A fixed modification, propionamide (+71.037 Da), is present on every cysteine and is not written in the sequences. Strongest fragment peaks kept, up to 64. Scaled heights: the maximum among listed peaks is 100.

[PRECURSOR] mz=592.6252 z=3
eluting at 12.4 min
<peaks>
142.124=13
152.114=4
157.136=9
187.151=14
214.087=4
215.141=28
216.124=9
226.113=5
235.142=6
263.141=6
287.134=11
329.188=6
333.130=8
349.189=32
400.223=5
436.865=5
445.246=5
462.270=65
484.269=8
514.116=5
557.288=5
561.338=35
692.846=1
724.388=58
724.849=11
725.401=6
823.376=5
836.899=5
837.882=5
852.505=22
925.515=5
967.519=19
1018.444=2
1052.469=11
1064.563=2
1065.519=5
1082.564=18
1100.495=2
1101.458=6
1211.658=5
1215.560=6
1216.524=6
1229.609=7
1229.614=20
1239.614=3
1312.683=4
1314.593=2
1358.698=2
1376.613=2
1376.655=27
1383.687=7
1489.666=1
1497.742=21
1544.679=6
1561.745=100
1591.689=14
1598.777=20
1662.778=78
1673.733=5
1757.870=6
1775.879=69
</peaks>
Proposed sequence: ITNAM(+15.99)FDDKYVLSSR
Assignment confidence: firm, 99%
Also possible: nothing close
Modified residues: oxidation on M5; Formula: C77H122N20O26S; Precursor mass error: -1.2 ppm; Explained intensity: 76%; Bonds covered: 12 of 14; Organism: Dicentrarchus labrax; Neutral mass: 1774.854 Da; Stretches of unproven order: S13-R15
Ion assignments:
349.19	y3 +SSR
462.27	y4 +L
561.34	y5 +V
724.39	y6 +Y
852.51	y7 +K
967.52	y8 +D
484.27	y8 2+
1082.56	y9 +D
1229.61	y10 +F
1376.66	y11 +M(+15.99)
1561.75	y13 +NA
1662.78	y14 +T
215.14	b2 +IT
329.19	b3 +N
400.22	b4 +A
1052.47	b9
1215.56	b10 +Y
1314.59	b11 +V
445.25	y4-NH3
1064.56	y9-H2O
1065.52	y9-NH3
1497.74	y13-CH4SO
1544.68	y13-NH3
823.38	y14-NH3 2+
1775.88	parent
263.14	int. YV
287.13	int. TNA

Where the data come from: Source species: Dicentrarchus labrax. The study tests how high pressure processing (600 MPa, 25 °C, 5 min) affects the quality and shelf life of European sea bass fillets stored at 2 °C, compared with unprocessed control fillets. Label-free SWATH-MS proteomics was run on pooled myofibrillar and sarcoplasmic protein extracts from control and processed fillets after short-term and long-term storage. Conditions of this sample: run type: pooled QC. Digestion was done with trypsin. Instrument used: TripleTOF 5600.